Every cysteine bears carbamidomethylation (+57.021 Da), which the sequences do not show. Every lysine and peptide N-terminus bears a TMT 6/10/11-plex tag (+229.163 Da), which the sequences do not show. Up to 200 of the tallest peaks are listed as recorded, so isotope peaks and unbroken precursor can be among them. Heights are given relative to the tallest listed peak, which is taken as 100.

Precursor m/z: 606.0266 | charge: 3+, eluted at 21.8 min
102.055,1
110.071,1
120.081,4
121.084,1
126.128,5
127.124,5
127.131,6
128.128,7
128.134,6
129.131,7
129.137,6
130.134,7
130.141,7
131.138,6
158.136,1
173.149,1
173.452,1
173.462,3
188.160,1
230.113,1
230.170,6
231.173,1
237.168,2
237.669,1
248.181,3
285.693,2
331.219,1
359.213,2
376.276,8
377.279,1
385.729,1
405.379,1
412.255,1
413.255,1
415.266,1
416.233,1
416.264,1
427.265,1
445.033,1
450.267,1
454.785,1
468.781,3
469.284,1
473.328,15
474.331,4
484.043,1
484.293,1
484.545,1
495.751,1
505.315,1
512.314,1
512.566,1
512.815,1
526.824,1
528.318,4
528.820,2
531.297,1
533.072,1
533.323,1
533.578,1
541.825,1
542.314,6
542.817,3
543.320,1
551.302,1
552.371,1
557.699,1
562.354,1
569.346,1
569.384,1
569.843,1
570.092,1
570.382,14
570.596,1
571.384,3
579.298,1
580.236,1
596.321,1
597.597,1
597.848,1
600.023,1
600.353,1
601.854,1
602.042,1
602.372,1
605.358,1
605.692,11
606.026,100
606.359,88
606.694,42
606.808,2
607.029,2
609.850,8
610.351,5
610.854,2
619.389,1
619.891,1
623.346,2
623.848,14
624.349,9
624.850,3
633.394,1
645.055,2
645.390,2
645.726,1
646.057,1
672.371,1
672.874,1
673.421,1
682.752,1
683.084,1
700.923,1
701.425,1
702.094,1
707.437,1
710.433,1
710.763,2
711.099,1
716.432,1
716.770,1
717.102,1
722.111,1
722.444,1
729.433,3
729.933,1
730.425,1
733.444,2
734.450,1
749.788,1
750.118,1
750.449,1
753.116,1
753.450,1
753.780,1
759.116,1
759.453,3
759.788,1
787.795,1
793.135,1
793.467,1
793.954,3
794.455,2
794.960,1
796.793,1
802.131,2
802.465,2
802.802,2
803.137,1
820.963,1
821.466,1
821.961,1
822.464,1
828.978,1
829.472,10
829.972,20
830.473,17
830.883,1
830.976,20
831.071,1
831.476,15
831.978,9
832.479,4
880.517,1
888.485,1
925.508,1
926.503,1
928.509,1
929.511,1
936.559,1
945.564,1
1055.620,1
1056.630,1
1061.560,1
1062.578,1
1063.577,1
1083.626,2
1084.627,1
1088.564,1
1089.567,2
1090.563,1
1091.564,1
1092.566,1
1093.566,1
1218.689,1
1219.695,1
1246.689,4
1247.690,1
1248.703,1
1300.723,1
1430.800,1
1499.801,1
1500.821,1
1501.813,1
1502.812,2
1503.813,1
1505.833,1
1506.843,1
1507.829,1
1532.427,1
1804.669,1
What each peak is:
| m/z | ion |
|---|---|
| 376.276 | y1 +K |
| 473.328 | y2 +P |
| 237.168 | y2^2 |
| 570.382 | y3 +P |
| 285.693 | y3^2 |
| 733.444 | y4 +Y |
| 880.517 | y5 +F |
| 619.389 | y6^2 +K |
| 700.923 | y7^2 +Y |
| 729.433 | y8^2 +G |
| 359.213 | b1 +E |
| 416.233 | b2 +G |
| 579.298 | b3 +Y |
| 936.559 | b4 +K |
| 468.781 | b4^2 |
| 1083.626 | b5 +F |
| 542.314 | b5^2 |
| 1246.689 | b6 +Y |
| 623.848 | b6^2 |
| 672.371 | b7^2 +P |
| 552.371 | y3-H2O |
| 331.219 | a1 |
| 551.302 | a3 |
| 1218.689 | a6 |
| 600.023 | parent-H2O^3 |
| 606.026 | parent^3 |
| 102.055 | immonium E |
| 120.081 | immonium F |
| 230.170 | cleaved tag |
| 126.128 | tag reporter |
| 127.124 | tag reporter |
| 127.131 | tag reporter |
| 128.128 | tag reporter |
| 128.134 | tag reporter |
| 129.131 | tag reporter |
| 129.137 | tag reporter |
| 130.134 | tag reporter |
| 130.141 | tag reporter |
| 131.138 | tag reporter |
| 121.084 | immonium F M+1 |
| 231.173 | cleaved tag M+1 |
| 237.669 | y2^2 M+1 |
| 377.279 | y1 M+1 |
| 469.284 | b4^2 M+1 |
| 474.331 | y2 M+1 |
| 542.817 | b5^2 M+1 |
| 543.320 | b5^2 M+2 |
| 571.384 | y3 M+1 |
| 600.353 | parent-H2O^3 M+1 |
| 606.359 | parent^3 M+1 |
| 606.694 | parent^3 M+2 |
| 607.029 | parent^3 M+3 |
| 619.891 | y6^2 M+1 |
| 624.349 | b6^2 M+1 |
| 624.850 | b6^2 M+2 |
| 672.874 | b7^2 M+1 |
| 701.425 | y7^2 M+1 |
| 729.933 | y8^2 M+1 |
| 734.450 | y4 M+1 |
| 1084.627 | b5 M+1 |
| 1219.695 | a6 M+1 |
| 1247.690 | b6 M+1 |
| 1248.703 | b6 M+2 |
ID: EGYKFYPPK
Reliability: confident
Chemical formula: C80[13C]12H137N14[15N]3O20 | Calculated mass: 1815.0539 Da | Error: +2.2 ppm | Share of listed intensity explained: 64% | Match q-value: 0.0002 | Protein: Bifunctional phosphoribosylaminoimidazole carboxylase/phosphoribosylaminoimidazole succinocarboxamide synthetase (PAICS, P22234) | Precursor neutral mass: 1815.058 Da | Order not shown by the fragments: none

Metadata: Material from Homo sapiens was analysed. Recorded for this sample: material: sperm from semen; clinical group: normal. The protease here was trypsin. Instrument: Orbitrap Fusion (fragmentation by HCD).